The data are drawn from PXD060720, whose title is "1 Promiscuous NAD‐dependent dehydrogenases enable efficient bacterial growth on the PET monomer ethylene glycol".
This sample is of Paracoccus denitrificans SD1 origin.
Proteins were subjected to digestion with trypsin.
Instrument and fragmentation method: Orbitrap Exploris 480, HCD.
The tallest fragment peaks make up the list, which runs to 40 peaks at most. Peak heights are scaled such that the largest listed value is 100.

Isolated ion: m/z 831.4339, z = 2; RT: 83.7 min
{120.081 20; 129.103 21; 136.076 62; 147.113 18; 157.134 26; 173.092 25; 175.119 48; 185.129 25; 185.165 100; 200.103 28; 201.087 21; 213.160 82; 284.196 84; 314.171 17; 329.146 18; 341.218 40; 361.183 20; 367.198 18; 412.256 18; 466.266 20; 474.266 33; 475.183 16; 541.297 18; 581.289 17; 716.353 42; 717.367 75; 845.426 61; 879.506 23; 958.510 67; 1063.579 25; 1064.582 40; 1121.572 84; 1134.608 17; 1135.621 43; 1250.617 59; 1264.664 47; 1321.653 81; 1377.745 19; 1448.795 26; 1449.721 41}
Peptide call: LVQAEYLQGWLADR
Match probability: 0.99
Could also be: nothing close
Modified residues: none
Formula: C76H116N20O22
Error: -2.4 ppm
Cleavages seen: 10 of 13
Source protein: Oxidoreductase domain protein (Pden_4768, A1BBD5)
Residues: 156-169
Order taken from the database: L1-V2, G9-W10, A12-D13
Assignments: 136.076 (immonium Y); 157.134 (internal LA-28); 173.092 (internal AE-28); 175.119 (y1); 185.129 (internal LA); 185.165 (a2); 200.103 (internal QA); 201.087 (internal AE); 213.160 (b2); 329.146 (internal QAE); 341.218 (b3); 361.183 (y3); 412.256 (b4); 474.266 (y4); 541.297 (b5); 716.353 (y12-18^2); 717.367 (y6); 845.426 (y7); 958.510 (y8); 1121.572 (y9); 1250.617 (y10); 1321.653 (y11); 1449.721 (y12)
Further peaks fit a co-eluting peptide: VIAIEAGQAIIDVGYK, charge 2, m/z 830.47; its peaks: 147.113 (y1); 284.196 (b3); 367.198 (y3); 466.266 (y4); 581.289 (y5); 1063.579 (y10); 1134.608 (y11)